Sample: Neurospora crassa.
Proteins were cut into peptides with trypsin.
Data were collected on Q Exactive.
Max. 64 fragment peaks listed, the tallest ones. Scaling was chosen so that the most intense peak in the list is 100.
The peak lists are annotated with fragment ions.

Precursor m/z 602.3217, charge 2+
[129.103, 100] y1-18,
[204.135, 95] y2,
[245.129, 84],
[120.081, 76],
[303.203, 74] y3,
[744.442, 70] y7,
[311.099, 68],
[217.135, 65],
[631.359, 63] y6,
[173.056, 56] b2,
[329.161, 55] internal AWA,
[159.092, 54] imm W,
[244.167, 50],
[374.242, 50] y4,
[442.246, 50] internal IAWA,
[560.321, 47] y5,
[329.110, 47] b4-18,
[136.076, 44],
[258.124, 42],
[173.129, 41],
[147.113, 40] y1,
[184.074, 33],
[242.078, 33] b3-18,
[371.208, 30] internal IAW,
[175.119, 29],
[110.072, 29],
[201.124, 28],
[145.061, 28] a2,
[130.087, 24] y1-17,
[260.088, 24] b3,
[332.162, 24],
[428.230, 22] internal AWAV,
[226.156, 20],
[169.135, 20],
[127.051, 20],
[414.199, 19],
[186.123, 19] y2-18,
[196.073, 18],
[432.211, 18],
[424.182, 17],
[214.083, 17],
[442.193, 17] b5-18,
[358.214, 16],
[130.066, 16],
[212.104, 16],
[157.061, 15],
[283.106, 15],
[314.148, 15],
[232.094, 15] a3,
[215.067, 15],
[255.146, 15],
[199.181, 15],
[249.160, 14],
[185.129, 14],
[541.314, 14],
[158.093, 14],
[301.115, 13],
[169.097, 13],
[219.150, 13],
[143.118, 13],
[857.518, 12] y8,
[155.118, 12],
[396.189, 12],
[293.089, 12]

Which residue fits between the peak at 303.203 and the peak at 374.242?
The interval measures 71.039 and matches alanine (A), residue mass 71.037.

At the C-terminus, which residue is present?
K (lysine).

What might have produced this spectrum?
1. N[+0.9840]GSSIIAWAVGK: very strong

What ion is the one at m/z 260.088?
The annotation at m/z 260.088 is b3, which stands for the first 3 residues (NGS), charge 1+.